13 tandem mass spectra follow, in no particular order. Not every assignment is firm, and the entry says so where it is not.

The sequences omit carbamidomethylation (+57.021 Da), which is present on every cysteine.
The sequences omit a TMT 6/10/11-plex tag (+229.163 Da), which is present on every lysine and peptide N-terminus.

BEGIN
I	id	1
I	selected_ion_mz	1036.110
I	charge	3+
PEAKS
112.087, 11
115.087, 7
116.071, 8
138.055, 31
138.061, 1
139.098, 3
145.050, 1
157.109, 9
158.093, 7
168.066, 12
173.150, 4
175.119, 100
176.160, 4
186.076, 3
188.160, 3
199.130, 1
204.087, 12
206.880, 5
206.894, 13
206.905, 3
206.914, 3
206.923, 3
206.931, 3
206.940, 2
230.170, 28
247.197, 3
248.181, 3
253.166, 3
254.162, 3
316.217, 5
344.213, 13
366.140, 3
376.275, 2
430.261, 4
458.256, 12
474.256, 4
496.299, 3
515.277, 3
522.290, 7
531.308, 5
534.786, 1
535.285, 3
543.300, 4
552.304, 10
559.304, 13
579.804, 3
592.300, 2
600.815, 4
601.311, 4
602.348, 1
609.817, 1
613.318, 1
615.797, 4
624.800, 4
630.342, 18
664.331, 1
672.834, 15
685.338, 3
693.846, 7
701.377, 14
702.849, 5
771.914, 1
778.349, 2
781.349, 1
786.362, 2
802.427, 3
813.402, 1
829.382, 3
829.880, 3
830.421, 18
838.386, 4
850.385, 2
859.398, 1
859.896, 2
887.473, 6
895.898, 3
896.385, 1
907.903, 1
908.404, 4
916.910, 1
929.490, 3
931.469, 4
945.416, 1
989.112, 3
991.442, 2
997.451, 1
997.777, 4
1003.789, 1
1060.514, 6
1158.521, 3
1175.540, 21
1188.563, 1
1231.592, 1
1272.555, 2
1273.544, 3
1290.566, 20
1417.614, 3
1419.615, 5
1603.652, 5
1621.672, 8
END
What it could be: none found

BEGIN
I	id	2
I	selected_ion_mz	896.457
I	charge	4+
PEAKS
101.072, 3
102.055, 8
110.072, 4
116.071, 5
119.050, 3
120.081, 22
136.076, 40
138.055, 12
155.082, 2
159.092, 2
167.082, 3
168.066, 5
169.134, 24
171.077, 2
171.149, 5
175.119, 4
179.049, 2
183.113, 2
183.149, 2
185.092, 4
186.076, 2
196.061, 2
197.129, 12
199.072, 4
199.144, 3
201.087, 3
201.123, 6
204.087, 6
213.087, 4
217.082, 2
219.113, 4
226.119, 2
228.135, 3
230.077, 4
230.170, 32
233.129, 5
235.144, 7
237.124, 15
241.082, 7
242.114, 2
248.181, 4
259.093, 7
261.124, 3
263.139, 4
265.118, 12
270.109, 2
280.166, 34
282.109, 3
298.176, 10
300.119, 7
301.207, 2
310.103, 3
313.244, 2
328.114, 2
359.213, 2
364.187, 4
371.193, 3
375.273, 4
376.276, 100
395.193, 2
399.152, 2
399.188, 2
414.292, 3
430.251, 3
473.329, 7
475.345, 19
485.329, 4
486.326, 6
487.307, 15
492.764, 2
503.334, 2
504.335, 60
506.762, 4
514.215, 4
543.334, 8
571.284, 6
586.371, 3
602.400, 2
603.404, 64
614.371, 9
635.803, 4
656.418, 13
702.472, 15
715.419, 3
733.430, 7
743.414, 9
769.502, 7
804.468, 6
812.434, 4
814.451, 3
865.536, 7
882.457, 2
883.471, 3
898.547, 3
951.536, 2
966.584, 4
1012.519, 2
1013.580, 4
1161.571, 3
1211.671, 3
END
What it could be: no peptide assigned

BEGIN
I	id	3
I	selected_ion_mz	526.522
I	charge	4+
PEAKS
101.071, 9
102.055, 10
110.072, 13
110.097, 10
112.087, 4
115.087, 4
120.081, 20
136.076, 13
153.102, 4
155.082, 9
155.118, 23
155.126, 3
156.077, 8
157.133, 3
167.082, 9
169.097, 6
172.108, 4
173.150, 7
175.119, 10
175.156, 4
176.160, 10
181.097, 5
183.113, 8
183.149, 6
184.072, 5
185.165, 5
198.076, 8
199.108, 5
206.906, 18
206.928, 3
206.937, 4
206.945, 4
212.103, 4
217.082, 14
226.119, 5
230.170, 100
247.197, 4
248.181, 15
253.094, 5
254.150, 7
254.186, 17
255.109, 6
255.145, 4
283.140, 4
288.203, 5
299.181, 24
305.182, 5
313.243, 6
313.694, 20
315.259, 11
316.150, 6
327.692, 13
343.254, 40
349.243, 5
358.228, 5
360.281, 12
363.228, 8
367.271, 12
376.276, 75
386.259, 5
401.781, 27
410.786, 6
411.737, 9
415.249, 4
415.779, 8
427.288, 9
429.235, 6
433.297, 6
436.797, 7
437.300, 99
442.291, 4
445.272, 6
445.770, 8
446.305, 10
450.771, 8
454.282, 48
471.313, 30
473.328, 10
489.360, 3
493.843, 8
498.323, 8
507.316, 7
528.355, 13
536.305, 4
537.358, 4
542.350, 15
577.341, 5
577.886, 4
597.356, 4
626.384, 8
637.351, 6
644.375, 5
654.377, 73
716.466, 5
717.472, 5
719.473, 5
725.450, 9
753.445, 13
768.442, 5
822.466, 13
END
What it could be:
  LQGS(ph)GVS(ph)LAS(ph)KK via the M+1 peak (confident)
Peak assignments:
m/z 376.28: y1+
m/z 367.27: y2++
m/z 450.77: y3++
m/z 343.25: b1+
m/z 471.31: b2+
m/z 401.78: y3-H3PO4++
m/z 437.30: y4-H3PO4++
m/z 493.84: y5-H3PO4++
m/z 577.34: y6-H3PO4++
m/z 454.28: b2-NH3+
m/z 597.36: b4-H3PO4+
m/z 654.38: b5-H3PO4+
m/z 753.45: b6-H3PO4+
m/z 315.26: a1+
m/z 101.07: imm Q
m/z 230.17: intact tag

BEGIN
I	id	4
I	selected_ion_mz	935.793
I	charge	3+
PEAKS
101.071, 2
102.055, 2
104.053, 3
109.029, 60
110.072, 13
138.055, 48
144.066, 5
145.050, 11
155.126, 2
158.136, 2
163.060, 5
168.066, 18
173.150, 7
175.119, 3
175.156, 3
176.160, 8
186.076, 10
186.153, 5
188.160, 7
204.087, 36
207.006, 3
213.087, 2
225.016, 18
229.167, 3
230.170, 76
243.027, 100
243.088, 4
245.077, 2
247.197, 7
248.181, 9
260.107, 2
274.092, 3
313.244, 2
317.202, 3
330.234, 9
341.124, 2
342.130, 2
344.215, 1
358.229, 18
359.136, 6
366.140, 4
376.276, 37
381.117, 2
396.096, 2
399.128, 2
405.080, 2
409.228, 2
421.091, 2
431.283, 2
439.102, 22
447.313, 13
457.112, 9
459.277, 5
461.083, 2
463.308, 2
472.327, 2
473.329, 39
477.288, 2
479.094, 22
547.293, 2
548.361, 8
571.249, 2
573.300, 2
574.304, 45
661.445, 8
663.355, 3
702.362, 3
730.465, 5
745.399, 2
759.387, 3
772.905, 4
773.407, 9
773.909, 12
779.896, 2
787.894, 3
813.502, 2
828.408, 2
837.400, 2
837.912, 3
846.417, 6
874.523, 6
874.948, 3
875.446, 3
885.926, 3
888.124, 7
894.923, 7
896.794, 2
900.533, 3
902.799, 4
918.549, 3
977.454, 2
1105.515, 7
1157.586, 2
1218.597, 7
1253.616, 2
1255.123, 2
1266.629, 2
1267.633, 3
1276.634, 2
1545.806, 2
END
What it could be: not identified

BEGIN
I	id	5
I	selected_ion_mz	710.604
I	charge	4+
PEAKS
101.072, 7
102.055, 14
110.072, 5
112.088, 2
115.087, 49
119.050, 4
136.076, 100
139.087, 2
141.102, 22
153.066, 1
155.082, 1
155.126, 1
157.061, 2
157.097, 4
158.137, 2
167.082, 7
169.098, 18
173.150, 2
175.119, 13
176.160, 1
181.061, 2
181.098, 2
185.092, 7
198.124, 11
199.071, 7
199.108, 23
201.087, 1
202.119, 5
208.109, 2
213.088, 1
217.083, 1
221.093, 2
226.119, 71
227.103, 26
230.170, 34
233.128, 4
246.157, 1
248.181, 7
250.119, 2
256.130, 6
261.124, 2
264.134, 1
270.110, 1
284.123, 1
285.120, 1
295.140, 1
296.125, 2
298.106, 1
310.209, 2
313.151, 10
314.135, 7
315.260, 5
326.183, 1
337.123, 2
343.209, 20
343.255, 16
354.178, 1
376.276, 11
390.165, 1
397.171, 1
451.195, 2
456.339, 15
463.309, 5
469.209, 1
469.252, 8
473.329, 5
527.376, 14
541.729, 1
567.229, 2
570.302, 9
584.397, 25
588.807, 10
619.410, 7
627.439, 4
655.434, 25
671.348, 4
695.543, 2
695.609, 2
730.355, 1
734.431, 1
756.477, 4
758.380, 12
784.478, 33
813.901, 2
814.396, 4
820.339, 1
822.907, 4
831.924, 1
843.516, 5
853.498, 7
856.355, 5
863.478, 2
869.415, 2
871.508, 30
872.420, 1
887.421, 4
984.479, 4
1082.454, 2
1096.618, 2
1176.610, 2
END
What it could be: none found

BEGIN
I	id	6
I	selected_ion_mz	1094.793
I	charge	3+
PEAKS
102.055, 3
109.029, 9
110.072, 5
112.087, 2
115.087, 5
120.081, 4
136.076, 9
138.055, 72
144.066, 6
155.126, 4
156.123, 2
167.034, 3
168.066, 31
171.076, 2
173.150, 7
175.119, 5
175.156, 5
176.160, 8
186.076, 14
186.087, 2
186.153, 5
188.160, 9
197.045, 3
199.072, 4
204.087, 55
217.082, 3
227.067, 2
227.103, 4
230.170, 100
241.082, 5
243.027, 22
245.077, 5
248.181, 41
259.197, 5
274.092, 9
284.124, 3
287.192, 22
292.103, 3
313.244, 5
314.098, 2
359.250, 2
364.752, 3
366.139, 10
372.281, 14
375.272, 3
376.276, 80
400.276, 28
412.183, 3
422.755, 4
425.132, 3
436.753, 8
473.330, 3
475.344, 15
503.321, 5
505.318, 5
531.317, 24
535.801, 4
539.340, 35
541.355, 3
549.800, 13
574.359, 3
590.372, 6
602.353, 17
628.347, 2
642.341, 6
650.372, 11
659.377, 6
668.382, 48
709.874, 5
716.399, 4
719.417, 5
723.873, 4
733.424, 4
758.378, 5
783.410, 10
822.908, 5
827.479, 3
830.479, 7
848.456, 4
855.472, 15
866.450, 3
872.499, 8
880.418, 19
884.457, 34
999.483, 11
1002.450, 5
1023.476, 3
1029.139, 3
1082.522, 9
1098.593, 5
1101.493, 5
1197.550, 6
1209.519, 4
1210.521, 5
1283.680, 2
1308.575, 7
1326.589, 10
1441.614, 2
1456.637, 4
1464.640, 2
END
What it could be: no confident match

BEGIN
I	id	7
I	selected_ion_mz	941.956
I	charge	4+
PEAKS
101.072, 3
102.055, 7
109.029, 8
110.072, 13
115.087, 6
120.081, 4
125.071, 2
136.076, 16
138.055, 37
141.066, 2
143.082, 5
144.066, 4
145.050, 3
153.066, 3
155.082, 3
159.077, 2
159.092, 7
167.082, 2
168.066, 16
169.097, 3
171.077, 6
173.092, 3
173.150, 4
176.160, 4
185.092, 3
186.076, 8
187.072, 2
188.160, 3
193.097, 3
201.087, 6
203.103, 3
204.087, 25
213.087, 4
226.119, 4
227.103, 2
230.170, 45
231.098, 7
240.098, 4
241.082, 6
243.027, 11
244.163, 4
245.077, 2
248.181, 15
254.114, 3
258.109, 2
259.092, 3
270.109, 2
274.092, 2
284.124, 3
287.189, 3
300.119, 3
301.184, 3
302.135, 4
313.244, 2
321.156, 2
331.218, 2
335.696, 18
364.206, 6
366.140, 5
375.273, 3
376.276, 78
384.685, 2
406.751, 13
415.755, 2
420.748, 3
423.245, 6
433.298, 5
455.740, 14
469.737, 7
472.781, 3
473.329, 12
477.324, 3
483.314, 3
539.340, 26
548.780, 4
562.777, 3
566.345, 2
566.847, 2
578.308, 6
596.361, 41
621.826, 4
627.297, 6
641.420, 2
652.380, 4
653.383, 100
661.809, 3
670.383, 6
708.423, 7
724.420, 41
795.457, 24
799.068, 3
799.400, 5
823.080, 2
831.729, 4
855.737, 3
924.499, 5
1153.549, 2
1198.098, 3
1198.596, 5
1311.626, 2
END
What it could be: not identified

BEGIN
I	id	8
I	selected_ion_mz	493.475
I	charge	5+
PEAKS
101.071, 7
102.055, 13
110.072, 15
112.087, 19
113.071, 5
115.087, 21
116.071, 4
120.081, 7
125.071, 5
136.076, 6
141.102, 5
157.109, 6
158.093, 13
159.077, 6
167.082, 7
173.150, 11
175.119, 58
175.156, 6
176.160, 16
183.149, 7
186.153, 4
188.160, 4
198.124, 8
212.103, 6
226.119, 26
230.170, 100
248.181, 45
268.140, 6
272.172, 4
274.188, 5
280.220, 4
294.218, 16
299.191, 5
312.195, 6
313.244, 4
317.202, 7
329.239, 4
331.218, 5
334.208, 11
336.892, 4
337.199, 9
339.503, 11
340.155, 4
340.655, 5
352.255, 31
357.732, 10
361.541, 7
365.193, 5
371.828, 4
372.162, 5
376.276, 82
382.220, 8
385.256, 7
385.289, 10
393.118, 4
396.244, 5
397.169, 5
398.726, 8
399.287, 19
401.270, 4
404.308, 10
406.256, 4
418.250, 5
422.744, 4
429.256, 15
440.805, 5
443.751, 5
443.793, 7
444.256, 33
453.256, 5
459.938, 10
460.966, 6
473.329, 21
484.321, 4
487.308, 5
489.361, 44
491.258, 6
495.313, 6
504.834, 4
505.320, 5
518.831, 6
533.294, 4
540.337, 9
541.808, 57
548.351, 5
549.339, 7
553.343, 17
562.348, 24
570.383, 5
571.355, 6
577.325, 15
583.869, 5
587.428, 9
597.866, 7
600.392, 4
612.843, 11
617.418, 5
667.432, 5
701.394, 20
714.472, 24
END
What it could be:
  KPLT(ph)SSSAAPQRPISTQR (possible)
  KPLTS(ph)SSAAPQRPISTQR (unlikely)
  KPLTSSS(ph)AAPQRPISTQR (unlikely)
  KPLTSS(ph)SAAPQRPISTQR (unlikely)
The peaks do not settle the modification site.
Peak assignments (first sequence):
m/z 175.12: y1+
m/z 491.26: y4+
m/z 701.39: y6+
m/z 429.26: y7++
m/z 541.81: y9++
m/z 361.54: y9+++
m/z 577.33: y10++
m/z 612.84: y11++
m/z 587.43: b1+
m/z 294.22: b1++
m/z 399.29: b3++
m/z 157.11: y1-H2O+
m/z 158.09: y1-NH3+
m/z 440.81: b4-H3PO4++
m/z 484.32: b5-H3PO4++
m/z 571.36: b7-H3PO4++
m/z 382.22: int(PQR)
m/z 453.26: int(APQR)
m/z 101.07: imm Q
m/z 112.09: imm R-NH3
m/z 230.17: intact tag

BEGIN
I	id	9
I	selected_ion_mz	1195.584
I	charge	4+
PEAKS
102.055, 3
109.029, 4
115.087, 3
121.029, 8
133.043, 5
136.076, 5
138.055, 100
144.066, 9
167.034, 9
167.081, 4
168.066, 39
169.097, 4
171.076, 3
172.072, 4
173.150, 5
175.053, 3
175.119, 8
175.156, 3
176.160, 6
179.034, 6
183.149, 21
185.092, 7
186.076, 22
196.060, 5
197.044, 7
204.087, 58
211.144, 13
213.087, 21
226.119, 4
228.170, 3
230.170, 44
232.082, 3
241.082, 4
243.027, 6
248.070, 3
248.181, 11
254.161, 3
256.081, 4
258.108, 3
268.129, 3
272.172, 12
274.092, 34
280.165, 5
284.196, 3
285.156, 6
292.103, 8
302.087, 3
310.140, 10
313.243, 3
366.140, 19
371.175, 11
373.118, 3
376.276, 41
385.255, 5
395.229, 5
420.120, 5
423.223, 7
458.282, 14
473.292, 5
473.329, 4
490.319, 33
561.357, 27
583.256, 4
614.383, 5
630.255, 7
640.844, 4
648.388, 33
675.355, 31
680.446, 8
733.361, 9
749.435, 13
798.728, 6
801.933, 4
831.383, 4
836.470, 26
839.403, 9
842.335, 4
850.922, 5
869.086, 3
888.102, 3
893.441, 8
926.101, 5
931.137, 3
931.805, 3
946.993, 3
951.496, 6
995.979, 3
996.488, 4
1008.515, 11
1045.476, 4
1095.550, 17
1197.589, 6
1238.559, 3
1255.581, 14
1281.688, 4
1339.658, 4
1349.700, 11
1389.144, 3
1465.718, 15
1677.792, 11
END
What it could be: not identified

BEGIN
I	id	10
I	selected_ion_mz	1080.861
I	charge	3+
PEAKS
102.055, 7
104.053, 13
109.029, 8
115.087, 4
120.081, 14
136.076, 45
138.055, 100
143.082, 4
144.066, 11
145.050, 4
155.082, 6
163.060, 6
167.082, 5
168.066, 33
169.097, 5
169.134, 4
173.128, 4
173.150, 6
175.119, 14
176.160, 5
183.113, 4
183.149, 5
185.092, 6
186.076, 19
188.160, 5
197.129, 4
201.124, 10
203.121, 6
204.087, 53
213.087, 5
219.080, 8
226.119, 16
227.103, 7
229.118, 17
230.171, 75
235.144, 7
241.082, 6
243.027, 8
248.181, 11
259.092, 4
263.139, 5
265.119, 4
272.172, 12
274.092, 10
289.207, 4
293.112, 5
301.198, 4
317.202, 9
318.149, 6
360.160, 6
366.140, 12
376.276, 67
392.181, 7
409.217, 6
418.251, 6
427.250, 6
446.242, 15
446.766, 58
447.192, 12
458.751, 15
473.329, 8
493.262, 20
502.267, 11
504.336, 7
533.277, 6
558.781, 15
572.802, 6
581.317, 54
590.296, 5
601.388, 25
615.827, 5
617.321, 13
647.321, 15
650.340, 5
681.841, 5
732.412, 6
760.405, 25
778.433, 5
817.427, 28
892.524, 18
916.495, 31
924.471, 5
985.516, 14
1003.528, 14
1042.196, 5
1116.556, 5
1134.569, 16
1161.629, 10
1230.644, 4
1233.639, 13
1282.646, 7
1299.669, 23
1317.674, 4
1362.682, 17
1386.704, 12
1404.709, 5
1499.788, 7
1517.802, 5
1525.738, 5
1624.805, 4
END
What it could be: none found

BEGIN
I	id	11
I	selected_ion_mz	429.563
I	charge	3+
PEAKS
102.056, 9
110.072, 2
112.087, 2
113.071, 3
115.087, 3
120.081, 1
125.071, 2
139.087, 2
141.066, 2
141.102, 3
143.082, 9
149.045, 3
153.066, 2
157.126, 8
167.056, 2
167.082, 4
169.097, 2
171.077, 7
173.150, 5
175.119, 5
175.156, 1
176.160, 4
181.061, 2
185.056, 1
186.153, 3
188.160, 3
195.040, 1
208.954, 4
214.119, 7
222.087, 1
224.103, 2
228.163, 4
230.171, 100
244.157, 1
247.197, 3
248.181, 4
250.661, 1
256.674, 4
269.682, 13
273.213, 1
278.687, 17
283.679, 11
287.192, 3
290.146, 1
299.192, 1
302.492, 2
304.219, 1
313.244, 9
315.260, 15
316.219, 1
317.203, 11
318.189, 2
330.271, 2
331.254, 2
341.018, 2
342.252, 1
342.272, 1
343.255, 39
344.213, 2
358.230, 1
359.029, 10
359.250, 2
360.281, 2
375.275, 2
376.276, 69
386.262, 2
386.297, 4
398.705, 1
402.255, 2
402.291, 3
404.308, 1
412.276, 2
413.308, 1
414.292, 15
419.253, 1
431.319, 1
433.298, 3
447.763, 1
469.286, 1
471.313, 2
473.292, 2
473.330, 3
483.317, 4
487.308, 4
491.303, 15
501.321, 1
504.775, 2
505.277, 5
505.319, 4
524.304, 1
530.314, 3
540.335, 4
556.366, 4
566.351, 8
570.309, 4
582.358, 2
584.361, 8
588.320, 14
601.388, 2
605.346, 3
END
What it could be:
  LAST(ph)NDK (possible)
  LAS(ph)TNDK (possible)
The peaks do not settle the modification site.
Peak assignments (first sequence):
m/z 376.28: y1+
m/z 491.30: y2+
m/z 605.35: y3+
m/z 343.26: b1+
m/z 414.29: b2+
m/z 501.32: b3+
m/z 359.25: y1-NH3+
m/z 473.29: y2-H2O+
m/z 588.32: y3-NH3+
m/z 483.32: b3-H2O+
m/z 584.36: b4-H3PO4+
m/z 315.26: a1+
m/z 386.30: a2+
m/z 473.33: a3+
m/z 230.17: intact tag

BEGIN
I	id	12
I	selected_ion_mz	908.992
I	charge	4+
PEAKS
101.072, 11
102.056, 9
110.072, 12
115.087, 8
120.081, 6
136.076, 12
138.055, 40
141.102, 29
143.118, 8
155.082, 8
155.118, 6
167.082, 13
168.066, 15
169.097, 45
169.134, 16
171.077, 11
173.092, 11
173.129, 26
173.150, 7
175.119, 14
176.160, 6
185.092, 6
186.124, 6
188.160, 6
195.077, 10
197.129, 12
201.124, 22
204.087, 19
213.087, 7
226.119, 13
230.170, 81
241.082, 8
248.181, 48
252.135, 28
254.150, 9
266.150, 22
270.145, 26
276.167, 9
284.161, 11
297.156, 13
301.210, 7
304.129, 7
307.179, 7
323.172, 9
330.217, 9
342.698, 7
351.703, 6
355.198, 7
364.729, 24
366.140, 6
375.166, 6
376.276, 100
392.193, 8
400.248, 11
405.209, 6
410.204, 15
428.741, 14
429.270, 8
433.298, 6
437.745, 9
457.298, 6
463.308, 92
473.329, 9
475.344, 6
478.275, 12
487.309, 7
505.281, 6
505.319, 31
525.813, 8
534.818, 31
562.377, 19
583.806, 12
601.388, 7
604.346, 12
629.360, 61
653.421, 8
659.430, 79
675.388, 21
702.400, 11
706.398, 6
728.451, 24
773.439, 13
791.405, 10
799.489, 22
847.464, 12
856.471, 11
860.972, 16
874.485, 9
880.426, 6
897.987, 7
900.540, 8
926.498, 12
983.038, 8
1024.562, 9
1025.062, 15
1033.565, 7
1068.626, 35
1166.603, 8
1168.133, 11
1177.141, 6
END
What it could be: no confident match

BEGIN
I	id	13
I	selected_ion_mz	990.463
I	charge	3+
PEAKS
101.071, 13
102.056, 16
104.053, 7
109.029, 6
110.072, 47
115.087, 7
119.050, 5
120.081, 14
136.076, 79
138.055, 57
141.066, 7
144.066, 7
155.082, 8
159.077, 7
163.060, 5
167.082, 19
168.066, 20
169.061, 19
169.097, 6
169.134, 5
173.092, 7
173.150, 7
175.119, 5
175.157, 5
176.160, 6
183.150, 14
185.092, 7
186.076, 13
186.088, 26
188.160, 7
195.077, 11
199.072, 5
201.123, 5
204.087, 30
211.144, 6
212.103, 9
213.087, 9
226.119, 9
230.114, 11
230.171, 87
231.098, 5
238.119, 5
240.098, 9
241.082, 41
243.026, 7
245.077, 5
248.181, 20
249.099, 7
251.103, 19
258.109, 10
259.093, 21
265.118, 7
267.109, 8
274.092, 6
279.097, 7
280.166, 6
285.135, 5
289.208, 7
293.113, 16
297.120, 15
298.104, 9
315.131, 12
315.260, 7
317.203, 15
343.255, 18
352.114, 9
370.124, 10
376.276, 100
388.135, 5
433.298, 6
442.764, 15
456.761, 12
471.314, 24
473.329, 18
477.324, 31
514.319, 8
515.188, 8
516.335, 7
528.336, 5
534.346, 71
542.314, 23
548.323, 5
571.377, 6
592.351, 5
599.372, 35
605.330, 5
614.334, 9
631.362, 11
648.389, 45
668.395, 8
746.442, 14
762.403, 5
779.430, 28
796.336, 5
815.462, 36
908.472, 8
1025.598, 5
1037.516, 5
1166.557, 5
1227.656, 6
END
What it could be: unidentified

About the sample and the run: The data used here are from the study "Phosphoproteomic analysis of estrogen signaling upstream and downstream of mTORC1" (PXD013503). Species: Homo sapiens. Tandem mass spectra were obtained on Q Exactive.